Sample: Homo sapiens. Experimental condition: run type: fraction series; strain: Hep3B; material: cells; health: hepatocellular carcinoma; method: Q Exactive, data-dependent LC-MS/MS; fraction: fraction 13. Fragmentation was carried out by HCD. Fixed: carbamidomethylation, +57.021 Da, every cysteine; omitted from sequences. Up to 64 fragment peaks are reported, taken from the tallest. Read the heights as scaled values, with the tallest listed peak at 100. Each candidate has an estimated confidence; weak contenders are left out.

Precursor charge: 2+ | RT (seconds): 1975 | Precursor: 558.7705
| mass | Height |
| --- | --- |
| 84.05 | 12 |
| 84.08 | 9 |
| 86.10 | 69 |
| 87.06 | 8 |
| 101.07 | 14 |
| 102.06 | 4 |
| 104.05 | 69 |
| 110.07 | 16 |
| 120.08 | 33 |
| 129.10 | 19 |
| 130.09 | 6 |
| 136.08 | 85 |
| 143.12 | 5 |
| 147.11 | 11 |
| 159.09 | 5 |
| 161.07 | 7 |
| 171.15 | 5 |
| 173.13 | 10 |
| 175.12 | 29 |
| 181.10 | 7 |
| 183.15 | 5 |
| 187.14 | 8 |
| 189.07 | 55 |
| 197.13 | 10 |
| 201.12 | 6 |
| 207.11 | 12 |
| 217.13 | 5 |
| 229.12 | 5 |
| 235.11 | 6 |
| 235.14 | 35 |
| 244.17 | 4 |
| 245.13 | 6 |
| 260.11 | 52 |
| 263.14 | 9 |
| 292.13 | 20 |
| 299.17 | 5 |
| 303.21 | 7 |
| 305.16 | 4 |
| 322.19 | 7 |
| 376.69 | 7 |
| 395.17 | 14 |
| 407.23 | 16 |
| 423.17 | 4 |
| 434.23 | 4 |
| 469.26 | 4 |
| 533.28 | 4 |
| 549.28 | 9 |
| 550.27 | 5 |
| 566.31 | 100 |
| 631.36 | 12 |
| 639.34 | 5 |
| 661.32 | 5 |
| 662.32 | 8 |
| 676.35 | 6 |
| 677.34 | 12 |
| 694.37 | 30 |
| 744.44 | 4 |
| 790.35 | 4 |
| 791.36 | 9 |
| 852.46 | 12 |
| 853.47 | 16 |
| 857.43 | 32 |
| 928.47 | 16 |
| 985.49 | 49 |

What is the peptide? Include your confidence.
- MGAYQPFFR	firm, 99%

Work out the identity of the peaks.
y1 = 175.12, y2 = 322.19, y3 = 469.26, y4 = 566.31, y5 = 694.37, y6 = 857.43, y7 = 928.47, y8 = 985.49, b2 = 189.07, b3 = 260.11, b4 = 423.17, y2-NH3 = 305.16, y4-NH3 = 549.28, y5-NH3 = 677.34, a2 = 161.07, a4 = 395.17, internal AY-CO = 207.11, internal PF-CO = 217.13, internal AY = 235.11, internal PF = 245.13, internal YQ = 292.13, imm. Q-NH3 = 84.05, imm. Q = 101.07, imm. M = 104.05, imm. F = 120.08, imm. Y = 136.08

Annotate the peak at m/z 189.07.
Peak at m/z 189.07, assigned b2: the first 2 residues (MG), charge 1+.